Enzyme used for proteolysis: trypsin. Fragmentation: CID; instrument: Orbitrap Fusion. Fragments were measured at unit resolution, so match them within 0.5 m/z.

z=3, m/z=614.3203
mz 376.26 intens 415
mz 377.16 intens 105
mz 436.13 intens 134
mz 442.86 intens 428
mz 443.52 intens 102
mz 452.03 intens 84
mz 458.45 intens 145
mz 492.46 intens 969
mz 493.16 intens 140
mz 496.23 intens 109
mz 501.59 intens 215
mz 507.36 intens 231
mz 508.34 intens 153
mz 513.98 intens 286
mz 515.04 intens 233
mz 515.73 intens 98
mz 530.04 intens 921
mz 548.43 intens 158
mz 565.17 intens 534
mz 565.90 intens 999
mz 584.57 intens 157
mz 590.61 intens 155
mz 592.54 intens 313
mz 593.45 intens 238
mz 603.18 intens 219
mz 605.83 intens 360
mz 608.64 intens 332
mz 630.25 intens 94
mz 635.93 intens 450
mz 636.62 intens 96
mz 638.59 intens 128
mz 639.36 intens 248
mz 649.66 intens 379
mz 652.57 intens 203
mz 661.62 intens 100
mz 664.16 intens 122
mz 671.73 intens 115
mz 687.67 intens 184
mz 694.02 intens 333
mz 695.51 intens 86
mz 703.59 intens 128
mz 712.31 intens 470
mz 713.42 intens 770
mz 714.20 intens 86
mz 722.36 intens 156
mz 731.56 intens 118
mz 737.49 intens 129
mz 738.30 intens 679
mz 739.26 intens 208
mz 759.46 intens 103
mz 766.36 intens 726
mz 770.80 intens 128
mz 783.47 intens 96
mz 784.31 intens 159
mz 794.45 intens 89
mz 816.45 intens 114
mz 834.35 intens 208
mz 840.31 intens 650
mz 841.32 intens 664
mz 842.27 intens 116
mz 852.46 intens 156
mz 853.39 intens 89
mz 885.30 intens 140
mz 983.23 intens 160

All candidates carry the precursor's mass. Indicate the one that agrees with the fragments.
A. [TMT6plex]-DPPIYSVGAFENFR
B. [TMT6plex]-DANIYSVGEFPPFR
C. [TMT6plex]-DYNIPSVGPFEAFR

A, that is, [TMT6plex]-DPPIYSVGAFENFR. Number of matched b and y ions: 7 for A, 2 for B and 2 for C.

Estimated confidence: 99%
Fragment matches: 436.13 (y3); 492.46 (b7-H2O++); 513.98 (y9++); 530.04 (b8++); 565.17 (y4); 608.64 (p-H2O+++); 703.59 (b11++); 712.31 (y5); 783.47 (y6); 840.31 (y7)